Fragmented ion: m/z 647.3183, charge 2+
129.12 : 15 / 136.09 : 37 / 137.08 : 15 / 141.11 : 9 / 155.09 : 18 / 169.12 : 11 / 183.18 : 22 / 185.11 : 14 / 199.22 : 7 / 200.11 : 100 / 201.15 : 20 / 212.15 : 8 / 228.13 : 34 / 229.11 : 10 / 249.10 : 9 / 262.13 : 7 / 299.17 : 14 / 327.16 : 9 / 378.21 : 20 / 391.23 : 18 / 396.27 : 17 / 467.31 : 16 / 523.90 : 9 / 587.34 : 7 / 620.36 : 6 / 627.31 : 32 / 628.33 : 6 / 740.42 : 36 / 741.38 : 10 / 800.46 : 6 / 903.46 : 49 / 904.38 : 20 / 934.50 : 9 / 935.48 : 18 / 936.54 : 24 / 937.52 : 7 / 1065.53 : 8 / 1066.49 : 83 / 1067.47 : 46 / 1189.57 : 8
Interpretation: NIYYLC(cam)APNR(+10)
Confidence: high
Modified residues: carbamidomethylation on C6 and a heavy SILAC label on R10
Chemical formula: C51[13C]6H86N12[15N]4O16S
Matched intensity: 68%
Bond coverage: 8 of 9
From protein: Heat shock protein 75 kDa, mitochondrial (TRAP1, Q12931)
Protein positions: 496-505
Species: Homo sapiens
Matched peaks:
129.12 : 15 [none] / 136.09 : 37 [Imm-Y] / 137.08 : 15 [none] / 141.11 : 9 [none] / 155.09 : 18 [none] / 169.12 : 11 [none] / 183.18 : 22 [none] / 185.11 : 14 [y1] / 199.22 : 7 [none] / 200.11 : 100 [a2] / 201.15 : 20 [none] / 212.15 : 8 [none] / 228.13 : 34 [b2] / 229.11 : 10 [none] / 249.10 : 9 [none] / 262.13 : 7 [none] / 299.17 : 14 [y2] / 327.16 : 9 [none] / 378.21 : 20 [y3-H2O] / 391.23 : 18 [b3] / 396.27 : 17 [y3] / 467.31 : 16 [y4] / 523.90 : 9 [none] / 587.34 : 7 [none] / 620.36 : 6 [none] / 627.31 : 32 [y5] / 628.33 : 6 [y5 13C] / 740.42 : 36 [y6] / 741.38 : 10 [y6 13C] / 800.46 : 6 [none] / 903.46 : 49 [y7] / 904.38 : 20 [y7 13C] / 934.50 : 9 [none] / 935.48 : 18 [none] / 936.54 : 24 [none] / 937.52 : 7 [none] / 1065.53 : 8 [none] / 1066.49 : 83 [y8] / 1067.47 : 46 [y8 13C] / 1189.57 : 8 [none]

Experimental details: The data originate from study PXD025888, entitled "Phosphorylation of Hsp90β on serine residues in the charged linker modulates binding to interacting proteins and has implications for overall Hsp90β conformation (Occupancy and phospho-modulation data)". Derived from Homo sapiens. The instrument used was Orbitrap Fusion. MS2 resolution: low (0.5 m/z tolerance).